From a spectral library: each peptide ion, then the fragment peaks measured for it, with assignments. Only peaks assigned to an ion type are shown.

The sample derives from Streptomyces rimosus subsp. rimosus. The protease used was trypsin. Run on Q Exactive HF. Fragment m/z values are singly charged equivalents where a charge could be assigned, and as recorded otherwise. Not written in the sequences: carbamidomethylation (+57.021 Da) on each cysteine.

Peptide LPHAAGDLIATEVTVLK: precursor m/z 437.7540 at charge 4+
129.103 : 385 = y1-H2O / 130.086 : 175 = y1-NH3 / 147.114 : 457 = y1 / 183.150 : 238 = a2 / 211.144 : 152 = b2 / 260.198 : 318 = y2 / 460.315 : 280 = y4 / 549.242 : 293 = int. PHAAGD
559.389 : 237 = y5 / 662.327 : 790 = b7 / 688.427 : 155 = y6 / 747.422 : 147 = a8 / 760.421 : 106 = y15-H2O++ / 775.408 : 999 = b8 / 789.472 : 105 = y7
How sure: confident